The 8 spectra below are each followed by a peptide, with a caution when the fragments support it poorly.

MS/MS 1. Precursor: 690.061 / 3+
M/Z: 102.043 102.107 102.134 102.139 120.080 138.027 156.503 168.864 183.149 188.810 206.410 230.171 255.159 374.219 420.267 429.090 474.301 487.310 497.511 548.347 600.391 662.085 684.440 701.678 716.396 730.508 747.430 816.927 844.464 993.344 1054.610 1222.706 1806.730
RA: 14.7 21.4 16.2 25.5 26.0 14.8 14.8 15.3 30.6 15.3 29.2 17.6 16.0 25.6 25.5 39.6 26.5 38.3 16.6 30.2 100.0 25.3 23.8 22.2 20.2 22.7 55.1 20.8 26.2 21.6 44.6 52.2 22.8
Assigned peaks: {"y6": 716.396, "y7 +Q": 844.464, "y9 +PI": 1054.610, "b3 +[+229.1629]-LSG": 487.310, "b4 +I": 600.391, "b5 +M[+15.9949]": 747.430, "cleaved tag": 230.171}
Top candidate: [+229.1629]-LSGIM[+15.9949]VPAPIQDLEALR
Reliability: fairly confident
Competing matches: -
Bond coverage: 6 of 16 | Precursor neutral mass: 2067.161 Da

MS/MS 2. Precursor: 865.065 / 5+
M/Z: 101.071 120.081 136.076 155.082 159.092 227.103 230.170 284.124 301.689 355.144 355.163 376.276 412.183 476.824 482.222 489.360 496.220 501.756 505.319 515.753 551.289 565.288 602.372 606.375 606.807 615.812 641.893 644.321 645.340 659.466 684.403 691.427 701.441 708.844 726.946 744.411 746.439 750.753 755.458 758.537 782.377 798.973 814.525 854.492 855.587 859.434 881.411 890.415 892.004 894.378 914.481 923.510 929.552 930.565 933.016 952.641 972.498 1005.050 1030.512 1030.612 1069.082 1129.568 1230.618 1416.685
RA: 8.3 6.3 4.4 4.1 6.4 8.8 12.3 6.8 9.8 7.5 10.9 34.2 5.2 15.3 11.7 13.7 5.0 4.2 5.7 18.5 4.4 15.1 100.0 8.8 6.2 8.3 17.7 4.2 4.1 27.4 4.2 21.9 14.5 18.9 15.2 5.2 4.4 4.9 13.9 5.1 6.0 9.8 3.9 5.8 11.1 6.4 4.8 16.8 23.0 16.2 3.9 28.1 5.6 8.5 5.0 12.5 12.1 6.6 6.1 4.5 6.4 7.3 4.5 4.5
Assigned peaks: {"y1 +K[+229.1629]": 376.276, "y2 +I": 489.360, "y4 +GL": 659.466, "y5 +V": 758.537, "y6 +P": 855.587, "y7 +P": 952.641, "y7++": 476.824, "y16++": 972.498, "b4": 930.565, "b7++ +PLA": 606.375, "b8++ +A": 641.893, "b9++ +V": 691.427, "b10++ +A": 726.946, "b11++ +G": 755.458, "b12++ +S": 798.973, "b14++ +EG": 892.004, "b16++ +PE": 1005.050, "b17++ +Q": 1069.082, "y16-H3PO4++": 923.510, "b13-H2O++": 854.492, "internal GP": 155.082, "internal PE": 227.103, "internal EGP": 284.124, "internal PPC[+57.0215]": 355.144, "internal PEQ": 355.163, "internal GPEQ": 412.183, "immonium Q": 101.071, "cleaved tag": 230.170}
Top candidate: [+229.1629]-EDK[+229.1629]VPLAAVAGSEGPEQLQPPC[+57.0215]PSQTGS[+79.9663]PPVGLIK[+229.1629]
Reliability: leaning
Competing matches: [+229.1629]-EDK[+229.1629]VPLAAVAGSEGPEQLQPPC[+57.0215]PS[+79.9663]QTGSPPVGLIK[+229.1629] - doubtful; [+229.1629]-EDK[+229.1629]VPLAAVAGSEGPEQLQPPC[+57.0215]PSQT[+79.9663]GSPPVGLIK[+229.1629] - doubtful
The fragments leave the site open.
Precursor neutral mass: 4320.289 Da

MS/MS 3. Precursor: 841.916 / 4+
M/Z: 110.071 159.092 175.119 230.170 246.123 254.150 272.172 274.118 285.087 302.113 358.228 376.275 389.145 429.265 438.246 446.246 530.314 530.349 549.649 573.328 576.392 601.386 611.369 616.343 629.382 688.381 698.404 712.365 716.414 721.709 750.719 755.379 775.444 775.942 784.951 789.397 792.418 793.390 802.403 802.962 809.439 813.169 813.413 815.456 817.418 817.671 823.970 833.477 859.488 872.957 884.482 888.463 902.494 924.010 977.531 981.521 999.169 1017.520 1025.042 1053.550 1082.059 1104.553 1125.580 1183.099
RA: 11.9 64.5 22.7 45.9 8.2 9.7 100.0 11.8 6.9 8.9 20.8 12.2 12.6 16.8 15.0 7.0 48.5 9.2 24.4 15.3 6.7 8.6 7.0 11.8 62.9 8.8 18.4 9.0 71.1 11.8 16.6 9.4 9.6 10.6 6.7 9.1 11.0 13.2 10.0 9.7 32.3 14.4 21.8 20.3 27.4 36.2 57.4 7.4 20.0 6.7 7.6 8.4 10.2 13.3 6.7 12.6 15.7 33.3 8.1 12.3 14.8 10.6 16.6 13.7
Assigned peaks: {"y1 +R": 175.119, "y2 +P": 272.172, "y13++": 872.957, "b1 +[+229.1629]-Q": 358.228, "b2 +A": 429.265, "b3 +T": 530.314, "b4 +V": 629.382, "b5 +S": 716.414, "b6 +W": 902.494, "b7 +D": 1017.520, "b8 +S": 1104.553, "y4-H3PO4": 438.246, "y7-H3PO4": 755.379, "y12-H3PO4++": 775.444, "y13-H3PO4++": 823.970, "y14-H3PO4++": 859.488, "y15-H3PO4++": 924.010, "y16-H3PO4++": 981.521, "y17-H3PO4++": 1025.042, "y18-H3PO4++": 1053.550, "y19-H3PO4++": 1082.059, "y20-H3PO4++": 1125.580, "y21-H3PO4++": 1183.099, "b4-H2O": 611.369, "b5-H2O": 698.404, "b6-H2O": 884.482, "a4": 601.386, "precursor-H3PO4++++": 817.418, "internal SW-CO": 246.123, "internal SW": 274.118, "internal WD": 302.113, "internal SWD": 389.145, "immonium W": 159.092, "cleaved tag": 230.170, "y12-H3PO4++ 13C": 775.942, "precursor-H3PO4++++ 13C": 817.671}
Top candidate: [+229.1629]-QATVSWDSGGSDEAPPK[+229.1629]PSRPGYPS[+79.9663]PR
Reliability: confident
Competing matches: -
Bond coverage: 11 of 26 | Precursor neutral mass: 3363.635 Da

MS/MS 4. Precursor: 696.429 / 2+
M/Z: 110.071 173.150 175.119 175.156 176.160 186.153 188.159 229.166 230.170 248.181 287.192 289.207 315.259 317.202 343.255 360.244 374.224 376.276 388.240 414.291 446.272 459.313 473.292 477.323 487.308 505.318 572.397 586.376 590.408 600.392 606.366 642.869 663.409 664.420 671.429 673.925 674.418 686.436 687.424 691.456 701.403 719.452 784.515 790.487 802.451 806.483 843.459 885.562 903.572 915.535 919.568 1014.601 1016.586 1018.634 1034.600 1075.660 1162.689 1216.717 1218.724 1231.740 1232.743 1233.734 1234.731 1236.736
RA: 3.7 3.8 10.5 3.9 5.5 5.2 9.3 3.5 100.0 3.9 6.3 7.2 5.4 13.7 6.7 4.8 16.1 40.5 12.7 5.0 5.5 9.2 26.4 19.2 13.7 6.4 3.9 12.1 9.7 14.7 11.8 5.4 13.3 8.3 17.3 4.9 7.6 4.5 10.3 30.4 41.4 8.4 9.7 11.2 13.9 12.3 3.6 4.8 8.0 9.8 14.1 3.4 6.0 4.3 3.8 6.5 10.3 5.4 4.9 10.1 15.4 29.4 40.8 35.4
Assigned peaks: {"y1 +K[+229.1629]": 376.276, "y2 +T": 477.323, "y3 +L": 590.408, "y4 +T": 691.456, "y5 +D": 806.483, "y6 +L": 919.568, "y7 +V": 1018.634, "y8 +G": 1075.660, "b1 +[+229.1629]-S": 317.202, "b2 +G": 374.224, "b3 +V": 473.292, "b4 +L": 586.376, "b5 +D": 701.403, "b6 +T": 802.451, "b7 +L": 915.535, "b8 +T": 1016.586, "y2-H2O": 459.313, "y3-H2O": 572.397, "a1": 289.207, "precursor-H2O++": 687.424, "cleaved tag": 230.170}
Top candidate: [+229.1629]-SGVLDTLTK[+229.1629]
Reliability: confident
Competing matches: -
Bond coverage: 8 of 8 | Precursor neutral mass: 1390.843 Da

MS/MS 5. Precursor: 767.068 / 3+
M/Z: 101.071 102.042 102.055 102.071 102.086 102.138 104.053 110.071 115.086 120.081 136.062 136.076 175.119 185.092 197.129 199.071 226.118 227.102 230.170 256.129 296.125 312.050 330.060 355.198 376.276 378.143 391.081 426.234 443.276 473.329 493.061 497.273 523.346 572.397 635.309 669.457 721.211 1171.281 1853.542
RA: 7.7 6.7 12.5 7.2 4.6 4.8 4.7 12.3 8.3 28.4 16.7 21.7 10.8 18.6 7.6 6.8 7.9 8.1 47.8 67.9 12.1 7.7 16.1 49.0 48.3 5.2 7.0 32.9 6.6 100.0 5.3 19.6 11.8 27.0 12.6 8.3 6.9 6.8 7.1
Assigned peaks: {"y1 +K[+229.1629]": 376.276, "y2 +P": 473.329, "y3 +V": 572.397, "b2 +[+42.0106]-AA": 185.092, "b3 +A": 256.129, "b4 +V": 355.198, "b5 +A": 426.234, "b6 +A": 497.273, "internal VP": 197.129, "internal EP": 227.102, "internal PLS[+79.9663]": 378.143, "immonium E": 102.055, "cleaved tag": 230.170}
Top candidate: [+42.0106]-AAAVAAAGAGEPLS[+79.9663]PEELVPK[+229.1629]
Reliability: fairly confident
Competing matches: -
Bond coverage: 8 of 20 | Precursor neutral mass: 2298.182 Da

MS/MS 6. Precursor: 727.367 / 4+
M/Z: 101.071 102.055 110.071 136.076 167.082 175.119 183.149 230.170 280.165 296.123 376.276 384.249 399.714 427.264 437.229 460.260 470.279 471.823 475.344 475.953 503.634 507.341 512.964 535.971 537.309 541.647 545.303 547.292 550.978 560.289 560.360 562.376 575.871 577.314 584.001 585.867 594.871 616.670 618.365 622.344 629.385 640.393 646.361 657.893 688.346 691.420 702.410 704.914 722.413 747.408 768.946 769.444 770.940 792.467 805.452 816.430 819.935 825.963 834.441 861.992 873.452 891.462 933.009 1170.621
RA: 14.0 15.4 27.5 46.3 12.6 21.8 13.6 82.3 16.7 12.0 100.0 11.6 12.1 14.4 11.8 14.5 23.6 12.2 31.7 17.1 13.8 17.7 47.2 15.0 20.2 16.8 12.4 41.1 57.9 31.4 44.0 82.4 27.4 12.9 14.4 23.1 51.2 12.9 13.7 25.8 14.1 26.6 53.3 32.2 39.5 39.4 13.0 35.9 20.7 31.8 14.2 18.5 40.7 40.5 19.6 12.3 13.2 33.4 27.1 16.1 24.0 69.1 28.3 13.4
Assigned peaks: {"y1 +K[+229.1629]": 376.276, "y3 +PS": 560.360, "y11++": 819.935, "b2 +[+229.1629]-TE": 460.260, "b3 +S": 547.292, "b4 +V": 646.361, "b5 +T": 747.408, "b6 +S": 834.441, "b7 +G": 891.462, "y4-H3PO4": 629.385, "y7-H3PO4++": 585.867, "y9-H3PO4++": 657.893, "y10-H3PO4++": 722.413, "y11-H3PO4++": 770.940, "b6-H2O": 816.430, "b7-H2O": 873.452, "b10-H3PO4": 1170.621, "a4": 618.365, "immonium E": 102.055, "cleaved tag": 230.170}
Top candidate: [+229.1629]-TESVTSGPLS[+79.9663]PEGSPSK[+229.1629]S[+79.9663]PSK[+229.1629]
Reliability: tentative
Competing matches: [+229.1629]-TESVTSGPLS[+79.9663]PEGS[+79.9663]PSK[+229.1629]SPSK[+229.1629] - tentative
The fragments leave the site open.
Precursor neutral mass: 2905.439 Da

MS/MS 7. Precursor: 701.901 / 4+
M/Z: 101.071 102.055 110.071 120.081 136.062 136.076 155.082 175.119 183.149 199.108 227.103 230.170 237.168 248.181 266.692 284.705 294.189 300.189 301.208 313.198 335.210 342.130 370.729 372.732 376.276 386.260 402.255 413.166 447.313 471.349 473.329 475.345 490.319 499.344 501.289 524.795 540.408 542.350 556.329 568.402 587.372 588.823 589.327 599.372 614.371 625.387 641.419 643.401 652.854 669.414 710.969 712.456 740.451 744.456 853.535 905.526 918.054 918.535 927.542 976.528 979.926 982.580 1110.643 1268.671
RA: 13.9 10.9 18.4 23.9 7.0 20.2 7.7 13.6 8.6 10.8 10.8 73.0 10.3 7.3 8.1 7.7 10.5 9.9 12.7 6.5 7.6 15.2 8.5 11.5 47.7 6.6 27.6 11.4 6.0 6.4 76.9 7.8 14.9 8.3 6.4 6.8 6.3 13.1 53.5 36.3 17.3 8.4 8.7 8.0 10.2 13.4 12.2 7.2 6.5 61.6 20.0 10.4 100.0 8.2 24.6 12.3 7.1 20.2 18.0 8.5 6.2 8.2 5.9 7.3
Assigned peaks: {"y1 +K[+229.1629]": 376.276, "y2 +P": 473.329, "y2++": 237.168, "y13++": 976.528, "b1 +[+229.1629]-A": 301.208, "b2 +T": 402.255, "b4 +PG": 556.329, "b5 +L": 669.414, "b6 +A": 740.451, "b7 +L": 853.535, "b10++ +PLK[+229.1629]": 710.969, "b14++": 918.054, "y3-H3PO4": 542.350, "y4-H3PO4": 643.401, "y13-H3PO4++": 927.542, "a5": 641.419, "a6": 712.456, "internal PG": 155.082, "internal TP": 199.108, "internal LK[+229.1629]": 471.349, "internal PLK[+229.1629]": 568.402, "immonium Q": 101.071, "immonium E": 102.055, "cleaved tag": 230.170}
Top candidate: [+229.1629]-ATPGLALPLK[+229.1629]PTSEQTTS[+79.9663]PK[+229.1629]
Reliability: fairly confident
Competing matches: -
Bond coverage: 10 of 19 | Precursor neutral mass: 2803.575 Da

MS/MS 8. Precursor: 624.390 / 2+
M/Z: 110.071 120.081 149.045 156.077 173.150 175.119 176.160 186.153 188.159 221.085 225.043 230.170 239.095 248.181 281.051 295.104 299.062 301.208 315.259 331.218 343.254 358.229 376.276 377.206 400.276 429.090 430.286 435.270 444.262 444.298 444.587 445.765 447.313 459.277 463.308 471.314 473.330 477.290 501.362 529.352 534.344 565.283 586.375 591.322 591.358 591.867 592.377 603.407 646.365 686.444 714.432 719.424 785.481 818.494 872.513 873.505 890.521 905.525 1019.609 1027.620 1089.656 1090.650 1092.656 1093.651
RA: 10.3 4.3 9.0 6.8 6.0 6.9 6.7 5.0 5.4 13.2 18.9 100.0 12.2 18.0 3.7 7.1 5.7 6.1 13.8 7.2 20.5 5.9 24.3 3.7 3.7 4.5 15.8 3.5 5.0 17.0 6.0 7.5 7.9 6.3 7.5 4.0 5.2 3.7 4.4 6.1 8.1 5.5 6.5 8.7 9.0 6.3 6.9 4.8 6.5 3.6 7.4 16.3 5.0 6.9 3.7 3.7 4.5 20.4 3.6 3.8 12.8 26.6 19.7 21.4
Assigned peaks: {"y1 +K[+229.1629]": 376.276, "y2 +S": 463.308, "y3 +A": 534.344, "y5 +GQ": 719.424, "y6 +V": 818.494, "y7 +S": 905.525, "b1 +[+229.1629]-I": 343.254, "b2 +S": 430.286, "b3 +V": 529.352, "b4 +G": 586.375, "b5 +Q": 714.432, "y7-H2O++": 444.262, "a1": 315.259, "a3": 501.362, "a5": 686.444, "cleaved tag": 230.170}
Top candidate: [+229.1629]-ISVGQASK[+229.1629]
Reliability: confident
Competing matches: -
Bond coverage: 7 of 7 | Precursor neutral mass: 1246.765 Da

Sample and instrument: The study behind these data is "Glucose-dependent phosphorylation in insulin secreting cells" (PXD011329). Sample: Rattus norvegicus. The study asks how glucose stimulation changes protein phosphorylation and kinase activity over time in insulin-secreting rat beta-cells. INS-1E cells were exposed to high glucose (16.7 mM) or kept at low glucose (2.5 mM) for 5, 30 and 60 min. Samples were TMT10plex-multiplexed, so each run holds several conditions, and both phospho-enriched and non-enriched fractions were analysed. Proteins were subjected to digestion with trypsin. The data come from LTQ Orbitrap Elite.